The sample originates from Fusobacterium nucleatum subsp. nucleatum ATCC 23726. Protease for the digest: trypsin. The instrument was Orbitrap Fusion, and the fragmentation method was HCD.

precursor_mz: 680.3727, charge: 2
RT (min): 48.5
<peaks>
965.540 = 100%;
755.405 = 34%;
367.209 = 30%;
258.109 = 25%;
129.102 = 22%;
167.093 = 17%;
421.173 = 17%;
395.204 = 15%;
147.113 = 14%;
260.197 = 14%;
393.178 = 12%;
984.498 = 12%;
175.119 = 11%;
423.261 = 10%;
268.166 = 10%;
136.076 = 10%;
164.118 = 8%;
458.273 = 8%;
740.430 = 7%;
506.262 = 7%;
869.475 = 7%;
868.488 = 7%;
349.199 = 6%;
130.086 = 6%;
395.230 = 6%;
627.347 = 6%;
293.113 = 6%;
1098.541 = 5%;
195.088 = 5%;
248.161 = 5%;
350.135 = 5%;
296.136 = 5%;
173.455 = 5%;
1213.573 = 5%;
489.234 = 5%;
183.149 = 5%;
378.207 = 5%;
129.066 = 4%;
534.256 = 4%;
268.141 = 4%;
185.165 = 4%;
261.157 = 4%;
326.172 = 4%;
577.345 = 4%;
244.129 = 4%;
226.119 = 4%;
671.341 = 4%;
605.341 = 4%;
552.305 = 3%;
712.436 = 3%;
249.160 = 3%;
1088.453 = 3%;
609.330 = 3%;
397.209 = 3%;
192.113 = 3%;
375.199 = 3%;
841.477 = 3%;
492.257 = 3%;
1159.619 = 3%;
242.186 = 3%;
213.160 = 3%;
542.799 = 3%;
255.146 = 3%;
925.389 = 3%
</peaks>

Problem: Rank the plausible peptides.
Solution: VTGHPIPAEVSPR - 99%

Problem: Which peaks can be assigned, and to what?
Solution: 175.119 [y1], 255.146 [y2-NH3], 296.136 [int TGH], 367.209 [a4], 378.207 [y7²⁺], 395.204 [b4], 397.209 [int PAEV], 458.273 [y4], 492.257 [b5], 542.799 [y10-H2O²⁺], 577.345 [a6], 605.341 [b6], 755.405 [y7], 868.488 [y8], 965.540 [y9], 1159.619 [y11]
Looks chimeric with: ELREVLEDNNK (2+, m/z 679.85): 147.113 [y1], 261.157 [y2], 375.199 [y3], 627.347 [b5], 740.430 [b6], 869.475 [b7], 984.498 [b8], 1098.541 [b9]